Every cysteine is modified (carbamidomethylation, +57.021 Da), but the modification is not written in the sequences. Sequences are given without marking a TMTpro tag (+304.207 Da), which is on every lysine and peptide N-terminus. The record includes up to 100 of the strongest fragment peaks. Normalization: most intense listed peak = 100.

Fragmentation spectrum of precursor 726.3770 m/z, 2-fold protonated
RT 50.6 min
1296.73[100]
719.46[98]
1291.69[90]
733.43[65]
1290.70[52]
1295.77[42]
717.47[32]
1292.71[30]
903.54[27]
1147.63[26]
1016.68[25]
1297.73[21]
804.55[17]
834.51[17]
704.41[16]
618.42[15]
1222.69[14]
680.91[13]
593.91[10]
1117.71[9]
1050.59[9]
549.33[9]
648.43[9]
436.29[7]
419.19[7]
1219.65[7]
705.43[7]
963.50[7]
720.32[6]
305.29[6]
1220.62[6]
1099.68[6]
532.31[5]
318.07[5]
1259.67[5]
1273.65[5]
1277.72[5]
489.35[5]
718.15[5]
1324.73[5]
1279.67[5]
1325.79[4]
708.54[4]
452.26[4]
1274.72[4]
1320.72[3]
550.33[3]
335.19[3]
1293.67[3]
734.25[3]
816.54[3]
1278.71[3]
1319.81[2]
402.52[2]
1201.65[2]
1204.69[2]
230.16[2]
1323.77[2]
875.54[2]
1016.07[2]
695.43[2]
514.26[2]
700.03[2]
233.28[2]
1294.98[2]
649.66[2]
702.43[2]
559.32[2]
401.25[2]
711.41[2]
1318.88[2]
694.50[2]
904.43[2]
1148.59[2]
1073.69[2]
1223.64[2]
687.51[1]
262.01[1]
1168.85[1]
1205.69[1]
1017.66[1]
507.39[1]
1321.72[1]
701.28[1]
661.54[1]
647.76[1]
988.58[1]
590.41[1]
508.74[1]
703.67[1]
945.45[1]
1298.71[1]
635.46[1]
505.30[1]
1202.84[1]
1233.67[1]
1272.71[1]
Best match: PSEDAVLTCR, probability 0.99
Mods: only the fixed ones
Molecular formula: C54[13C]7H103N15[15N]2O21S
Theoretical neutral mass: 1450.7411 Da
Error: -1.1 ppm
Matched intensity: 42%
Bond coverage: 9 of 9
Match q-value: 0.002
From protein: Polyribonucleotide nucleotidyltransferase (pnp, A0A5P2BTB1)
Location: 91-100
Protein's organism: Streptomyces venezuelae
Interpreted peaks: 335.19 is y2; 419.19 is y3-NH3; 436.29 is y3; 489.35 is b2; 532.31 is y4-NH3; 549.33 is y4; 550.33 is y4 13C; 618.42 is b3; 648.43 is y5; 717.47 is parent-H2O^2+; 719.46 is y6; 720.32 is y6 13C; 733.43 is b4; 734.25 is b4 13C; 804.55 is b5; 816.54 is y7-H2O; 834.51 is y7; 875.54 is a6; 903.54 is b6; 904.43 is b6 13C; 963.50 is y8; 1016.68 is b7; 1017.66 is b7 13C; 1050.59 is y9; 1099.68 is b8-H2O; 1117.71 is b8; 1259.67 is b9-H2O; 1277.72 is b9; 1278.71 is b9 13C

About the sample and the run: Sample origin: Streptomyces venezuelae. The study asks how the response regulator MtrA controls development in Streptomyces venezuelae, whose deletion mutant is bald on R2YE but sporulates on MYM agar. Wild-type and mtrA deletion strains were grown on MYM or R2YE (without glucose) agar and compared by TMT-multiplexed proteomics. Experimental condition: strain: NRRL B-65442; material: mycelium from agar colonies; time: 5 days; mixed channels: wild type and mtrA deletion, each on MYM agar and R2YE agar; genome: NZ_CP018074.1. Proteins were proteolysed with trypsin. MS/MS on Orbitrap Eclipse, fragmentation by CID. Fragments were measured at unit resolution, so match them within 0.5 m/z.